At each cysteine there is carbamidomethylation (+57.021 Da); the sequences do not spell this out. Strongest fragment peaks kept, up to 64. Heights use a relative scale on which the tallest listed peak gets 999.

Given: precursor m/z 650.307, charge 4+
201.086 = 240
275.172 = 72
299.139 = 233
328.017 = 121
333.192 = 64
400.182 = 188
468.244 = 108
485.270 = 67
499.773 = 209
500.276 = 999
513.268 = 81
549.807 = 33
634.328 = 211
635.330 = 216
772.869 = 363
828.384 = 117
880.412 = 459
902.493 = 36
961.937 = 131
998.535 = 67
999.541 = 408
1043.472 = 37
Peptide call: IGDNIYYSQGCSGHGVTYTHLAGK (confidence 0.45); LGDNIYYSQGCSGHGVTYTHLAGK (confidence 0.45)
The sequence fits with Ile and with Leu.
Measured neutral mass: 2597.199 Da
Annotation (best match):
- 275.172: y3
- 400.182: b4
- 485.270: a5
- 513.268: b5
- 772.869: y15++
- 828.384: y16-NH3++
- 880.412: y17++
- 961.937: y18++
- 1043.472: y19++

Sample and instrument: The sample comes from Pseudomonas putida KT2440. Recorded for this sample: strain: PaW85 (KT2440 isogenic); material: whole cells; genotype: wild type; medium: M9 glucose + casamino acids; time: mid-log phase. Protein digestion was performed with trypsin. Acquisition instrument: LTQ Orbitrap XL.